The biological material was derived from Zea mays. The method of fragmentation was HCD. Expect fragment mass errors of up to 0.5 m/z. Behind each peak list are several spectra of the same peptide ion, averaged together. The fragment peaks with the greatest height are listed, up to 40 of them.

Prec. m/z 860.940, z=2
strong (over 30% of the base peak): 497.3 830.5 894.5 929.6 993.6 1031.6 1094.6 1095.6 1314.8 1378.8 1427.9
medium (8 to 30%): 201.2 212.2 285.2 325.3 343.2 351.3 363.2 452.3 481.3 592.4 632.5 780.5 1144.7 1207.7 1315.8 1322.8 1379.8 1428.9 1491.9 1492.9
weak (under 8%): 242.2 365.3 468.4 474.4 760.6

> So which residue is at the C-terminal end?
It is arginine (R).

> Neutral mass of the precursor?
1719.865 Da, where the mass equals 2 times (m/z − 1.00728).

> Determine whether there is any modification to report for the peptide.
Yes. The peptide carries the following: oxidation on M10.

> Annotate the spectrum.
y3 at 363.2 | y6 at 632.5 | y8 at 894.5 | y9 at 993.6 | y10 at 1094.6 | y11 at 1207.7 | y13 at 1378.8 | y14 at 1491.9 | b3 at 343.2 | b2-H2O at 212.2 | b3-H2O at 325.3 | b5-NH3 or y9²⁺ at 497.3 | y10+i at 1095.6 | y13+i at 1379.8 | y14+i at 1492.9

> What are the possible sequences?
TQLGNITVDM(ox)VLGGMR
Posterior probability: 0.98